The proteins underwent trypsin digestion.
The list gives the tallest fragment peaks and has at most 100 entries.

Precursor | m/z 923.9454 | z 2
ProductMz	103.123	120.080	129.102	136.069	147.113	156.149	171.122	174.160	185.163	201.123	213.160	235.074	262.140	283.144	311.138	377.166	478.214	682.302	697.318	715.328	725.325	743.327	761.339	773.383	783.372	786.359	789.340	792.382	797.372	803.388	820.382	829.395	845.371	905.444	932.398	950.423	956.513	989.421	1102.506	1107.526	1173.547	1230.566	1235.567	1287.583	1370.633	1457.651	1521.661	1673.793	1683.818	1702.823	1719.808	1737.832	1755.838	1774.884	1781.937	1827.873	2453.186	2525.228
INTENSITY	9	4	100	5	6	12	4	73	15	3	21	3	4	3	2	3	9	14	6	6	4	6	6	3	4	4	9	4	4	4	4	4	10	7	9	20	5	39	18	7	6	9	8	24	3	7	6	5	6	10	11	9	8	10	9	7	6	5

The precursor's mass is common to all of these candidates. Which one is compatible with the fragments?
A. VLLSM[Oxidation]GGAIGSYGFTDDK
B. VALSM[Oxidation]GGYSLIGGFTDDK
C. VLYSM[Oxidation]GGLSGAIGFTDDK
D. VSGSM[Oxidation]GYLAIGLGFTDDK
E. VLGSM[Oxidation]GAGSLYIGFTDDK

The answer is VLLSM[Oxidation]GGAIGSYGFTDDK, option A. How many b and y ions match? 15 for A, 5 for B, 6 for C, 5 for D and 6 for E.

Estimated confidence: 99%
Labelled peaks:
| m/z | ion |
|---|---|
| 147.11 | y1 |
| 262.14 | y2 |
| 377.17 | y3 |
| 478.21 | y4 |
| 682.30 | y6 |
| 845.37 | y7 |
| 932.40 | y8 |
| 989.42 | y9 |
| 1102.51 | y10 |
| 1173.55 | y11 |
| 1230.57 | y12 |
| 1287.58 | y13 |
| 1521.66 | y15 |
| 761.34 | y15++ |
| 213.16 | b2 |
| 129.10 | y1-H2O |
| 1457.65 | y15-CH4SO |
| 1683.82 | y17-CH4SO |
| 185.16 | a2 |
| 120.08 | immonium F |